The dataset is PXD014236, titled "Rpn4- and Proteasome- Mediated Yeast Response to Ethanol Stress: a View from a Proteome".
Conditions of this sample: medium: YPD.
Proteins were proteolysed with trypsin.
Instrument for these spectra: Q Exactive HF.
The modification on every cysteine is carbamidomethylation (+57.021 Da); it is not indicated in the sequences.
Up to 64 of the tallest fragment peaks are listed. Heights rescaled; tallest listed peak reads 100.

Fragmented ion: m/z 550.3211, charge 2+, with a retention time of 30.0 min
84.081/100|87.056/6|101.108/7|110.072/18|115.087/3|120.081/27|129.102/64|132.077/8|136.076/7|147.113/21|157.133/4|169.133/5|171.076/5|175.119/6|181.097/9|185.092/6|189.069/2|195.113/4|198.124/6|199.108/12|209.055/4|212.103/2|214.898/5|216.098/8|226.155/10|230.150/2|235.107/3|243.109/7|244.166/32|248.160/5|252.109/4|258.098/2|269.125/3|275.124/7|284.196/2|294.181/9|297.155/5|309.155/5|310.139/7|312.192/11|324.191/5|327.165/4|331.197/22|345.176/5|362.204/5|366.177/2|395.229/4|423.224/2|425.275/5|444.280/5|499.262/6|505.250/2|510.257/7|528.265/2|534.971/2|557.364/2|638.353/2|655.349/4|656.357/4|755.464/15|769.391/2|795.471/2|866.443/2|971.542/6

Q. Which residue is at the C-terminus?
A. Lysine (K).

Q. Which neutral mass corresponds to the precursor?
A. From (m/z − 1.00728) × 2 we get 1098.628 Da.

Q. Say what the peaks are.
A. 84.081: imm(K-NH3); 101.108: a1; 129.102: y1-H2O; 147.113: y1; 198.124: b2-H2O; 199.108: b2-NH3; 226.155: y2-H2O; 244.166: y2; 294.181: internal PTI-H2O; 312.192: internal PTI; 327.165: b3-H2O; 331.197: y3; 345.176: b3; 425.275: internal PTII; 444.280: y4; 557.364: y5; 638.353: b6-H2O; 656.357: b6; 755.464: y7; 971.542: y9

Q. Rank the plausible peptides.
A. KSEPTIISPK (prob. 0.99)

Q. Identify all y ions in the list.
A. y1, y2, y3, y4, y5, y7 and y9.